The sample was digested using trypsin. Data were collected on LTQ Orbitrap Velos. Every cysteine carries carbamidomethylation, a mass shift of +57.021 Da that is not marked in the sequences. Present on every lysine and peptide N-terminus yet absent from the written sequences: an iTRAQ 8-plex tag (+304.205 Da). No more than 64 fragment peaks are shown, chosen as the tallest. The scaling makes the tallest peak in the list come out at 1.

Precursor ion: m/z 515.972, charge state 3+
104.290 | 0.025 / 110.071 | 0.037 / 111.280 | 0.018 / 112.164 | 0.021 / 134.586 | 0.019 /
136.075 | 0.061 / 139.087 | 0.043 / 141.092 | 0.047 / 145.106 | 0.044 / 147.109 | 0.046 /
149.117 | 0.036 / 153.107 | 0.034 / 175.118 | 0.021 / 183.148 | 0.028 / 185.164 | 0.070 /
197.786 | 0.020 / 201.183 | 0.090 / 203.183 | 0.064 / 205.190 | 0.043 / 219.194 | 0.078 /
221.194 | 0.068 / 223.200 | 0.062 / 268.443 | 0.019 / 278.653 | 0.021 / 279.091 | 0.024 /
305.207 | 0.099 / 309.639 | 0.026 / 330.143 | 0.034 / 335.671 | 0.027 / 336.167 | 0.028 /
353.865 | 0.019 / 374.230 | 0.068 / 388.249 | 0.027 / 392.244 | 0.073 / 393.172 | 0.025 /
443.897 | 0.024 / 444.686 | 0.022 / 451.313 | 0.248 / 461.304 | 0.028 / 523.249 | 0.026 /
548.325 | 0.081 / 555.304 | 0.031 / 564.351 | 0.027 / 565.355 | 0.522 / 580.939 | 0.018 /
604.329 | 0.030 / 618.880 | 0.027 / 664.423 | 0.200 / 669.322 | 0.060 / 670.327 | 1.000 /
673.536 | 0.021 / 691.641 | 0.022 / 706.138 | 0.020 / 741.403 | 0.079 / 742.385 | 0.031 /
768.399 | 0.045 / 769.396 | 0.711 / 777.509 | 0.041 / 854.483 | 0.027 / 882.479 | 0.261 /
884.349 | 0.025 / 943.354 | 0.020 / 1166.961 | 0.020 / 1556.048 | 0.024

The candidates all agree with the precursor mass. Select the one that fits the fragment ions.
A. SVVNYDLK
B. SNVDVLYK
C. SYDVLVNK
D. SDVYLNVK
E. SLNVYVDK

Choice C, SYDVLVNK. Matches among the b and y ions: 2 for A, 2 for B, 9 for C, 6 for D and 2 for E.

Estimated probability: 0.99
Fragment ions: y(1) = 451.313 | y(2) = 565.355 | y(3) = 664.423 | y(4) = 777.509 | b(1) = 392.244 | b(2) = 555.304 | b(3) = 670.327 | b(4) = 769.396 | b(5) = 882.479 | y(2)-NH3 = 548.325 | a(4) = 741.403 | a(5) = 854.483 | imm(Y) = 136.075 | intact tag = 305.207